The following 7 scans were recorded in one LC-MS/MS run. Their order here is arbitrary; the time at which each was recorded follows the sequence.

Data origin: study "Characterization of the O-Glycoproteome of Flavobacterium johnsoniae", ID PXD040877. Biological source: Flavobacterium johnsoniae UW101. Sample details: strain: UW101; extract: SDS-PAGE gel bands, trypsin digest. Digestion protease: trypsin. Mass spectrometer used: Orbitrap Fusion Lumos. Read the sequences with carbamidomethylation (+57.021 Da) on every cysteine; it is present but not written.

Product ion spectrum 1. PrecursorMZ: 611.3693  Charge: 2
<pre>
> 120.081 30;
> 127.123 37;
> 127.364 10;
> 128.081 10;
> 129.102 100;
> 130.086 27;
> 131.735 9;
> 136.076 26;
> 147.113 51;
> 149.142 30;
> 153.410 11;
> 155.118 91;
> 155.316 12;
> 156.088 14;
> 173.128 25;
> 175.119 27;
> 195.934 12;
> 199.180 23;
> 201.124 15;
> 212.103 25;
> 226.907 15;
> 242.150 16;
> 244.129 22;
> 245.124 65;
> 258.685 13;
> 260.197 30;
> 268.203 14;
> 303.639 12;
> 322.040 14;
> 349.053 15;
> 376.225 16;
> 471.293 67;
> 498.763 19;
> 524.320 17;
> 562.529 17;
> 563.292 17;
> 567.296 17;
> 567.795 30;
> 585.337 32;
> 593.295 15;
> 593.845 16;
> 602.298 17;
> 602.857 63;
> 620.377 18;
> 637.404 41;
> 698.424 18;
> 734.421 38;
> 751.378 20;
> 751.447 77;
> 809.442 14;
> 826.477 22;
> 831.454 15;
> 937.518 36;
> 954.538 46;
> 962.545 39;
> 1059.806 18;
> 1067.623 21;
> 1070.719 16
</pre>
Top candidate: (+26.02)-KIQQINPNIK
Estimated probability: 90%
Other contenders: -
Ion assignments:
147.113	y1
260.197	y2
471.293	y4
585.337	y5
698.424	y6
826.477	y7
954.538	y8
1067.623	y9
155.118	b1
268.203	b2
524.320	b4
637.404	b5
751.447	b6
376.225	b6++
962.545	b8
129.102	y1-H2O
130.086	y1-NH3
937.518	y8-NH3
620.377	b5-NH3
734.421	b6-NH3
127.123	a1
602.857	precursor-NH3++
212.103	NP internal
242.150	IQ internal
Retention time: 27.1 min

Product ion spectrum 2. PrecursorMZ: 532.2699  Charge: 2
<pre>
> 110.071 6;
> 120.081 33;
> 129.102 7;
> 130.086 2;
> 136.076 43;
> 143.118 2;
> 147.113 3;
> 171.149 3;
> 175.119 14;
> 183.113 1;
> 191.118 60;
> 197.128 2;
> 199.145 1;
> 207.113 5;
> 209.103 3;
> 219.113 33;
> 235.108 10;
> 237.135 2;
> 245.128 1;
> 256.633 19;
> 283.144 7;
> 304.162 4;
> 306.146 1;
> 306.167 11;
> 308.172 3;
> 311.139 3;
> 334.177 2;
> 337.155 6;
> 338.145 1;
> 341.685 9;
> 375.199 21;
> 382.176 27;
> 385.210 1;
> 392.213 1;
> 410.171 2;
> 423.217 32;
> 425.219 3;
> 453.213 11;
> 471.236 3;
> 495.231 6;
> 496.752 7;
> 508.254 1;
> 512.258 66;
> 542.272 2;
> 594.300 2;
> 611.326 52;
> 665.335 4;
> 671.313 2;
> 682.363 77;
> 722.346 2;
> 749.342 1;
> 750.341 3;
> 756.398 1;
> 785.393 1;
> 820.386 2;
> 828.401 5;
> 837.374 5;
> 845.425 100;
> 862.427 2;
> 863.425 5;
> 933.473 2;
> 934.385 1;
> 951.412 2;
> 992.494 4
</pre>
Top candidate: AFYAVHAER
Estimated probability: 99%
Other contenders: -
Ion assignments:
175.119	y1
304.162	y2
375.199	y3
512.258	y4
256.633	y4++
611.326	y5
306.167	y5++
682.363	y6
341.685	y6++
845.425	y7
423.217	y7++
992.494	y8
496.752	y8++
219.113	b2
382.176	b3
453.213	b4
495.231	y4-NH3
594.300	y5-NH3
665.335	y6-NH3
828.401	y7-NH3
191.118	a2
425.219	a4
207.113	YA-CO internal
209.103	HA internal
235.108	YA internal
237.135	VH internal
283.144	FY-CO internal
308.172	AVH internal
311.139	FY internal
334.177	YAV internal
338.145	HAE internal
471.236	YAVH internal
110.071	immonium H
120.081	immonium F
136.076	immonium Y
Retention time: 22.4 min

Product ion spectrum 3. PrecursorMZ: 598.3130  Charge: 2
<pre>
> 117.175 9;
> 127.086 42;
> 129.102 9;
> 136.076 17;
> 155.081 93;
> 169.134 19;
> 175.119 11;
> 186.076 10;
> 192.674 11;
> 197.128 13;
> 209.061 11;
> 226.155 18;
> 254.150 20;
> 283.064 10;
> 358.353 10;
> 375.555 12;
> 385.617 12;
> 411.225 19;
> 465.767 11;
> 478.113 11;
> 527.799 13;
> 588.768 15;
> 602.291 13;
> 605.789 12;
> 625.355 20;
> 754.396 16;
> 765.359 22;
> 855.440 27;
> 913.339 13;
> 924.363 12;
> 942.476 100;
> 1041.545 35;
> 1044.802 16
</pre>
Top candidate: GPVSTELTYTK
Estimated probability: 99%
Other contenders: -
Ion assignments:
411.225	y3
625.355	y5
754.396	y6
855.440	y7
942.476	y8
1041.545	y9
155.081	b2
254.150	b3
129.102	y1-H2O
127.086	a2
226.155	a3
169.134	PV-CO internal
197.128	PV internal
136.076	immonium Y
Retention time: 26.3 min

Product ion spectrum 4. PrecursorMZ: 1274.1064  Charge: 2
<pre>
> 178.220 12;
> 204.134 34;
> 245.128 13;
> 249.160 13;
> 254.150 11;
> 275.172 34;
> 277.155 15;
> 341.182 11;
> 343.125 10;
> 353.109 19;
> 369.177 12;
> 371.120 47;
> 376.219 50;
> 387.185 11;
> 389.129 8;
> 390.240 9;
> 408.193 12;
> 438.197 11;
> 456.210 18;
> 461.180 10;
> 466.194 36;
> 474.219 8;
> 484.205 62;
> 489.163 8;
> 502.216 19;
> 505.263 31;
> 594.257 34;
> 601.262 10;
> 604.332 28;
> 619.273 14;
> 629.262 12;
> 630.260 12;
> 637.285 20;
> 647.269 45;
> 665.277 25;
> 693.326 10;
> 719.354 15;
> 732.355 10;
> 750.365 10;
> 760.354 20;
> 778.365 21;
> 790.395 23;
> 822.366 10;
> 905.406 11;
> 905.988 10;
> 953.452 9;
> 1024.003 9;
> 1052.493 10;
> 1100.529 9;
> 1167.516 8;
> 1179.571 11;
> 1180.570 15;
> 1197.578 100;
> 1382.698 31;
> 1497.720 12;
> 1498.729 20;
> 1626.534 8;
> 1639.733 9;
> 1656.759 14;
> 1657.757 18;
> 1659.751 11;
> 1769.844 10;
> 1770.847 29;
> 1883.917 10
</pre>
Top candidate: DN(+0.98)GTLYILCNGKPFYADVETAGK
Estimated probability: 95%
Other contenders: -
Ion assignments:
204.134	y2
275.172	y3
376.219	y4
505.263	y5
604.332	y6
719.354	y7
790.395	y8
953.452	y9
1100.529	y10
1197.578	y11
1382.698	y13
1656.759	y15
1769.844	y16
389.129	b4
502.216	b5
665.277	b6
778.365	b7
1179.571	y11-H2O
1180.570	y11-NH3
1639.733	y15-NH3
371.120	b4-H2O
484.205	b5-H2O
647.269	b6-H2O
760.354	b7-H2O
474.219	a5
637.285	a6
750.365	a7
245.128	PF internal
249.160	LY-CO internal
277.155	LY internal
387.185	N(+0.98)GTL internal
390.240	LYI internal
408.193	PFY internal
594.257	PFYAD internal
693.326	PFYADV internal
1657.757	y15 M+1
Retention time: 43.5 min

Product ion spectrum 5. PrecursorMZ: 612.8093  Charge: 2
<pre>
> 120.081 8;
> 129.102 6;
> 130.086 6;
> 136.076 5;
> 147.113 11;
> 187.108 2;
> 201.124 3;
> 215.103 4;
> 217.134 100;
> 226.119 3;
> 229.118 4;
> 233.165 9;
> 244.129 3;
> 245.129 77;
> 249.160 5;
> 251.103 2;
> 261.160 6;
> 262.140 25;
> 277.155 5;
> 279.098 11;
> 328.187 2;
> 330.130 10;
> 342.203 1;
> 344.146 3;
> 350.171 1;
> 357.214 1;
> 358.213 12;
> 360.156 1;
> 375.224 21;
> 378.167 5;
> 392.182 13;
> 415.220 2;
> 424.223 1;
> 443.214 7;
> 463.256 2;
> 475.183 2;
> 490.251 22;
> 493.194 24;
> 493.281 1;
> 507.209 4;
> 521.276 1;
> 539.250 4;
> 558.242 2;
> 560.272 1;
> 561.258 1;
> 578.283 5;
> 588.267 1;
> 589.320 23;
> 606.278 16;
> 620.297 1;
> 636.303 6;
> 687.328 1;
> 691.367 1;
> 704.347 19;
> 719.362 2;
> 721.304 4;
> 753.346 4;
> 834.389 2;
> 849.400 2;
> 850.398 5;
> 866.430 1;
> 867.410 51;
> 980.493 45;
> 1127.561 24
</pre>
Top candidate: PFIYDVDIDK
Estimated probability: 99%
Other contenders: -
Ion assignments:
147.113	y1
262.140	y2
375.224	y3
490.251	y4
589.320	y5
704.347	y6
867.410	y7
980.493	y8
1127.561	y9
245.129	b2
358.213	b3
521.276	b4
636.303	b5
850.398	b7
129.102	y1-H2O
130.086	y1-NH3
244.129	y2-H2O
357.214	y3-H2O
849.400	y7-H2O
217.134	a2
493.281	a4
187.108	DV-CO internal
201.124	DI-CO internal
215.103	DV internal
229.118	DI internal
233.165	FI-CO internal
249.160	IY-CO internal
251.103	YD-CO internal
261.160	FI internal
277.155	IY internal
279.098	YD internal
328.187	VDI internal
330.130	DVD internal
344.146	DID internal
378.167	YDV internal
392.182	IYD internal
424.223	FIY internal
443.214	DVDI internal
493.194	YDVD internal
539.250	FIYD internal
120.081	immonium F
136.076	immonium Y
Retention time: 44.4 min

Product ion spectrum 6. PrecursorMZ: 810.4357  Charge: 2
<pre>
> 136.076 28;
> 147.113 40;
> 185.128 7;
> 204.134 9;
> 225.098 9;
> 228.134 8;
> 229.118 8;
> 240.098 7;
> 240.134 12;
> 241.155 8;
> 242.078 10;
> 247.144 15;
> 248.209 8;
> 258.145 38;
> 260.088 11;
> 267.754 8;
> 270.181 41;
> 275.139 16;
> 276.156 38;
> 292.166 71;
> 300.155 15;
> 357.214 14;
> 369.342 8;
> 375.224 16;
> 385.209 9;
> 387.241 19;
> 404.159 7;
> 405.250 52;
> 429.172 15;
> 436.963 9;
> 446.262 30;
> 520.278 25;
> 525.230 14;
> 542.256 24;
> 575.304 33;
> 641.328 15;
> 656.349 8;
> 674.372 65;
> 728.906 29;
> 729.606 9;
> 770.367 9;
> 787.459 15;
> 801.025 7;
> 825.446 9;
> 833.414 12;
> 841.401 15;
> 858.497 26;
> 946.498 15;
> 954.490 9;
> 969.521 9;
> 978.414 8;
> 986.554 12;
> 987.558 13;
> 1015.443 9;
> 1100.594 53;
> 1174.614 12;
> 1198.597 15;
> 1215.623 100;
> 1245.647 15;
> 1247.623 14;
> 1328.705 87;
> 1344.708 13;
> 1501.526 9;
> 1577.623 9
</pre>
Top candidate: YKLN(+0.98)NQAIVEAVEK
Estimated probability: 99%
Other contenders: -
Ion assignments:
147.113	y1
276.156	y2
375.224	y3
446.262	y4
575.304	y5
674.372	y6
787.459	y7
858.497	y8
986.554	y9
1100.594	y10
1215.623	y11
1328.705	y12
728.906	y13++
292.166	b2
405.250	b3
520.278	b4
833.414	b7
946.498	b8
1174.614	b10
1245.647	b11
1344.708	b12
258.145	y2-H2O
357.214	y3-H2O
969.521	y9-NH3
1198.597	y11-NH3
275.139	b2-NH3
387.241	b3-H2O
185.128	AI internal
229.118	LN(+0.98) internal
300.155	VEA internal
429.172	N(+0.98)NQA internal
136.076	immonium Y
987.558	y9 M+1
Retention time: 33.1 min

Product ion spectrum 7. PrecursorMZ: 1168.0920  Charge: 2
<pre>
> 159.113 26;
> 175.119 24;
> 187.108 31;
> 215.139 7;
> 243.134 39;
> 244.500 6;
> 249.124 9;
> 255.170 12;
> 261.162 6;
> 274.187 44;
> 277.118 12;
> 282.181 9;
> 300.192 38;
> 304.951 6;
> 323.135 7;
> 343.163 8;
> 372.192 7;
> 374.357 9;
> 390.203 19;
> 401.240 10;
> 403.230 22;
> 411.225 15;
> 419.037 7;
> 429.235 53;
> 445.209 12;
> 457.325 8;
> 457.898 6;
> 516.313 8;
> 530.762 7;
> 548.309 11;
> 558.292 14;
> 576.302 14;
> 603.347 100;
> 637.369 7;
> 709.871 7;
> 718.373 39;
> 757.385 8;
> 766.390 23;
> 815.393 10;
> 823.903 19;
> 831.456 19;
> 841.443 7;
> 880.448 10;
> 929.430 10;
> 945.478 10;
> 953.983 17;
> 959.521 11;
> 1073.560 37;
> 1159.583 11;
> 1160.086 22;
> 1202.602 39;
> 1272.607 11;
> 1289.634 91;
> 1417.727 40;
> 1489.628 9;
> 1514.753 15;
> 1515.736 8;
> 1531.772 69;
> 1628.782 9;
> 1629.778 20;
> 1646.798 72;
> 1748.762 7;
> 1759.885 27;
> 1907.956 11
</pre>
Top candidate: SVIEFLN(+0.98)NKSENQIDSLEVR
Estimated probability: 99%
Other contenders: -
Ion assignments:
175.119	y1
274.187	y2
403.230	y3
516.313	y4
603.347	y5
718.373	y6
831.456	y7
959.521	y8
1073.560	y9
1202.602	y10
1289.634	y11
1417.727	y12
1531.772	y13
766.390	y13++
1646.798	y14
823.903	y14++
1759.885	y15
880.448	y15++
953.983	y16++
187.108	b2
300.192	b3
429.235	b4
576.302	b5
1272.607	y11-NH3
1514.753	y13-NH3
757.385	y13-H2O++
1628.782	y14-H2O
1629.778	y14-NH3
815.393	y14-NH3++
282.181	b3-H2O
411.225	b4-H2O
558.292	b5-H2O
159.113	a2
401.240	a4
548.309	a5
1159.583	precursor-NH3++
215.139	IE-CO internal
243.134	IE internal
249.124	EF-CO internal
261.162	FL internal
277.118	EF internal
343.163	LN(+0.98)N internal
372.192	IEF-H2O internal
390.203	IEF internal
1160.086	precursor-NH3++ M+1
Retention time: 39.3 min